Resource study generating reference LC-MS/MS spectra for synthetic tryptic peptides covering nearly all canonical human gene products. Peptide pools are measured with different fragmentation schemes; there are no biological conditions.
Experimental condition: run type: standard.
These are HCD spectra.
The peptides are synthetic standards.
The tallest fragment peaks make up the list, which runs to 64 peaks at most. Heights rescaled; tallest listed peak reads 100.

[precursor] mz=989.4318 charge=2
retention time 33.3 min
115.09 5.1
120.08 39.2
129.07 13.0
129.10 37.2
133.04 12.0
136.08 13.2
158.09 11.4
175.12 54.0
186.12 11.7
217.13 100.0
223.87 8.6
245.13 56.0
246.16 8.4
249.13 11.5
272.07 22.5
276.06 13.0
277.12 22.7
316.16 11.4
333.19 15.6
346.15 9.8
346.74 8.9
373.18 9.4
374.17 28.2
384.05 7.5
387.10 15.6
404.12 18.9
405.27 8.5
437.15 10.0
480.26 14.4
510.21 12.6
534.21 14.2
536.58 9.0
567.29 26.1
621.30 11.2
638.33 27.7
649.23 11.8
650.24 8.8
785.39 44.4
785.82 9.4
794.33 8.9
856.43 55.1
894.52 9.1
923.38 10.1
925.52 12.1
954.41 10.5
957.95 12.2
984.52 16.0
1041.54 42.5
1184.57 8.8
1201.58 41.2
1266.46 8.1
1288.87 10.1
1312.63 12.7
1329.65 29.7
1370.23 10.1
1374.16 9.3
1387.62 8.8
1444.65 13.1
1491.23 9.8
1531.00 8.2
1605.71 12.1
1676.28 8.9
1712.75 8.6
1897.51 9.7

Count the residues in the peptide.
A total of 17 residues.

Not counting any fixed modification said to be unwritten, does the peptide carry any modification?
Yes - carbamidomethylation on C4 and carbamidomethylation on C7.

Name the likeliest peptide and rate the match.
PFEC[+57.0215]DQC[+57.0215]GKAFASFSAR (near certain, 99%)

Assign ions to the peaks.
y1 175.12, y2 246.16, y3 333.19, y4 480.26, y5 567.29, y6 638.33, y7 785.39, y8 856.43, y9 984.52, y10 1041.54, y11 1201.58, y12 1329.65, y13 1444.65, b2 245.13, b3 374.17, b4 534.21, b5 649.23, y1-NH3 158.09, y3-NH3 316.16, y6-NH3 621.30, y11-NH3 1184.57, y14-NH3++ 794.33, a2 217.13, internal-GK 186.12, internal-C[+57.0215]D 276.06, internal-FE 277.12, internal-C[+57.0215]GK 346.15, internal-C[+57.0215]DQ 404.12, internal-FEC[+57.0215] 437.15, imm. F 120.08, imm. C(cam) 133.04